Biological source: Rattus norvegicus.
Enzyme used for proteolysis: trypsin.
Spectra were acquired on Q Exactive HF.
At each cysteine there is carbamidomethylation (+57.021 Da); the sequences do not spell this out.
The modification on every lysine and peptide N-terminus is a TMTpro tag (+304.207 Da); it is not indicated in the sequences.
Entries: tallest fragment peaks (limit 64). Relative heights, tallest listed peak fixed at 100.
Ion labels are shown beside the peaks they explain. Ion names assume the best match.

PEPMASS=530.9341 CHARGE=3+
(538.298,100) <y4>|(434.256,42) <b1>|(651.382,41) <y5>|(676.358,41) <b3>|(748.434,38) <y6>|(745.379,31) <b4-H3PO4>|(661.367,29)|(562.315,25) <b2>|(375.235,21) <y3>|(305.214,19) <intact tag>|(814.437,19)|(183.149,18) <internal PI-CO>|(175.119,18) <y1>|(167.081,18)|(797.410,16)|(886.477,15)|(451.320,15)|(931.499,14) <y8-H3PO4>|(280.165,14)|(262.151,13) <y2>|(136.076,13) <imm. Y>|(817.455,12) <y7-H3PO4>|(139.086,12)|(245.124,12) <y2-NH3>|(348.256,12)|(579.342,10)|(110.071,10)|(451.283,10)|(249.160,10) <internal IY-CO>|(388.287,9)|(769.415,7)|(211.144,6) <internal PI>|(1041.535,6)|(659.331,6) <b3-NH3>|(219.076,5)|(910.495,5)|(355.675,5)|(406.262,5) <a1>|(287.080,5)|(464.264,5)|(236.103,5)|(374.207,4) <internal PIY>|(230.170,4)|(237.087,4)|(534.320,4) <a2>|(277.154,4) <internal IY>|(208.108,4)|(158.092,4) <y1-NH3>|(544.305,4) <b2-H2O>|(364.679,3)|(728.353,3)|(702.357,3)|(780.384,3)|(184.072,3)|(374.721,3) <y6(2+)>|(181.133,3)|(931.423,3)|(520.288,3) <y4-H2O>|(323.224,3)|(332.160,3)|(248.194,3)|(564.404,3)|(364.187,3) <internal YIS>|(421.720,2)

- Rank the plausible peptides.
  EQNS[Phospho]PIYISR (99%)

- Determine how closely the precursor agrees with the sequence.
  Theoretical m/z 530.9331; mass error +1.8 ppm.